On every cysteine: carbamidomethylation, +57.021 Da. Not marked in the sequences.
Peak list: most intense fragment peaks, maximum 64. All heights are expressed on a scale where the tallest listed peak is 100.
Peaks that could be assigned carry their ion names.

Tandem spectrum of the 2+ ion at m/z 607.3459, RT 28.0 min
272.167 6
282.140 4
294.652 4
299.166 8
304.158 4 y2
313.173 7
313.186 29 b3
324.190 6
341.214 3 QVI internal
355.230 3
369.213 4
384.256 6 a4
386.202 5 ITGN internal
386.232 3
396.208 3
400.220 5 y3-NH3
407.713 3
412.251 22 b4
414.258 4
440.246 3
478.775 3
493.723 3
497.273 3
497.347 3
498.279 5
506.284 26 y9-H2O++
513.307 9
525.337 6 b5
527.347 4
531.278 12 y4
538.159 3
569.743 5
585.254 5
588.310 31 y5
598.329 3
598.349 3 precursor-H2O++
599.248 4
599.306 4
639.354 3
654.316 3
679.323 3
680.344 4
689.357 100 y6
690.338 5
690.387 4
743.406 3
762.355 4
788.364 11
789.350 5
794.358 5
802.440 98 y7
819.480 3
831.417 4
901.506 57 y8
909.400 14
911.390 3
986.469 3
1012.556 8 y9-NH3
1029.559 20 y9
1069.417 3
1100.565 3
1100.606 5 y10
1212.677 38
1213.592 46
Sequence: IAQVITGNLER
Posterior probability: 99%
PTMs: none
Mass error: -4.4 ppm
Cleavages seen: 8 of 10
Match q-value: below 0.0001
Specificity: one end was not made by the enzyme
Order not fixed by the main ion series: N8-L9, E10-R11

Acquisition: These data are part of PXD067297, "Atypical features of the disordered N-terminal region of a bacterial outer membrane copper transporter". Material from Caulobacter vibrioides NA1000 was analysed. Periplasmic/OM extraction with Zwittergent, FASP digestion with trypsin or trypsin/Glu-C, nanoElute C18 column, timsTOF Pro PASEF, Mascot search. Experimental condition: strain: NA1000; medium: PYE. Peptides were produced with trypsin as the protease. Acquisition was done on timsTOF Pro.